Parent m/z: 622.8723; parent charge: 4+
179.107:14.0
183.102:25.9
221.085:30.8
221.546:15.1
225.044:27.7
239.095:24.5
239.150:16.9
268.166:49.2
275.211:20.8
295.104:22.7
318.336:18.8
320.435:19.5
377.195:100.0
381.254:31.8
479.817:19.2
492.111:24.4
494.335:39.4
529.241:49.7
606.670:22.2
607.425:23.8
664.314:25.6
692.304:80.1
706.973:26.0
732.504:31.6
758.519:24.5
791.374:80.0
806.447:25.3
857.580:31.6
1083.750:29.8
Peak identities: 268.17 is internal PGL, 275.21 is y2, 494.34 is internal PGLLL, 529.24 is b4, 664.31 is a5, 692.30 is b5, 732.50 is y14++, 758.52 is y7, 791.37 is b6, 857.58 is y8, 1083.75 is y10
Putative peptide: HYIDYVYAPGLLLIVGTLIVKK (prob. 0.90)
Theoretical neutral mass: 2487.4505 Da | Precursor error: +3.8 ppm | Explained intensity: 49% | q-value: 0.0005 | Source protein: NADH-cytochrome b5 reductase (FUG_LOCUS245042, A0A2H3FXS3) | Organism: Gibberella zeae

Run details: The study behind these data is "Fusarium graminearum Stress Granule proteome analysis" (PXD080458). The sample material stems from Fusarium graminearum. Sample conditions: extract: stress granule-enriched fraction. The sample was digested using trypsin. The mass spectrometer was Q Exactive.